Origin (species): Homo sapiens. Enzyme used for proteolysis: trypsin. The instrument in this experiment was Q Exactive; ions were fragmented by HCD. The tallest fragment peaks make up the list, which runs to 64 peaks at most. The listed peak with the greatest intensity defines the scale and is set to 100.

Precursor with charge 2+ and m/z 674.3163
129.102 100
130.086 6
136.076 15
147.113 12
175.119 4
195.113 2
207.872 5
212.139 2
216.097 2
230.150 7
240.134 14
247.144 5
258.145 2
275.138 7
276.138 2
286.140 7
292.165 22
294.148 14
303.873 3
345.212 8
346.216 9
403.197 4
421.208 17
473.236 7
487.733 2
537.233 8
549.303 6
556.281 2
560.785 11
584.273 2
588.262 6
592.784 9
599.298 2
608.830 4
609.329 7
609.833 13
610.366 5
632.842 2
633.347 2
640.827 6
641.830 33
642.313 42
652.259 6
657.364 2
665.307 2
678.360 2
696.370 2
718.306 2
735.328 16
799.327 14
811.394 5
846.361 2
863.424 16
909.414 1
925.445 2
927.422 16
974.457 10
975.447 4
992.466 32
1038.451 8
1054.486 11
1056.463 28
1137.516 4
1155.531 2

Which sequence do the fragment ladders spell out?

The precursor has m/z 674.3163 and charge 2+, which gives a neutral mass of 1346.618 Da.

The y series is read from the C-terminus and starts from water plus a proton (19.018):
y1 147.113: +128.095 = K
y2 294.148: +147.035 = M(+15.99)
y4 537.233: +243.085 = perhaps D + Q, or E + N, or G + W (order unknown)
y5 652.259: +115.026 = D
y6 799.327: +147.068 = F
y7 927.422: +128.095 = K
y8 1056.463: +129.041 = E
End of the y ladder to MH+: 291.16 = perhaps K + Y (order unknown)

b ladder, starting at 1.007 for a proton, read from the N-terminus:
b2 292.165: +291.158 = perhaps K + Y (order unknown)
b3 421.208: +129.043 = E
b4 549.303: +128.095 = K
b5 696.370: +147.067 = F
b6 811.394: +115.024 = D
b7 925.445: +114.051 = N
b8 1054.486: +129.041 = E
Between the last b ion and the whole peptide (MH+ - H2O): 275.13 = perhaps F + Q, or K + M(+15.99) (order unknown)

What the steps support is <gap 291.158>EKFDNEM(+15.99)K; they leave the rest open.

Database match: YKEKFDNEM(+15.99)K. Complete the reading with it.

The gap of 291.158 is YK, calculated 291.158.
Peptide mass: 1346.618 Da (calculated).

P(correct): 0.99
Labelled peaks: 129.10 = y1-H2O, 642.31 = prec-CH4SO 2+, 992.47 = y8-CH4SO, 1056.46 = y8, 292.17 = b2, 421.21 = b3, 863.42 = y7-CH4SO, 927.42 = y7, 735.33 = y6-CH4SO, 136.08 = immonium Y, 799.33 = y6, 294.15 = y2, 147.11 = y1, 560.79 = y9-CH4SO 2+, 1054.49 = b8, 592.78 = y9 2+, 537.23 = y4, 1038.45 = y8-H2O, 275.14 = b2-NH3, 230.15 = y2-CH4SO, 473.24 = y4-CH4SO, 588.26 = y5-CH4SO, 549.30 = b4, 652.26 = y5, 130.09 = y1-NH3, 811.39 = b6, 1137.52 = b9-CH4SO, 403.20 = b3-H2O, 696.37 = b5, 665.31 = prec-H2O 2+, 925.45 = b7, 276.14 = y2-H2O, 584.27 = y9-NH3 2+, 678.36 = b5-H2O, 909.41 = y7-H2O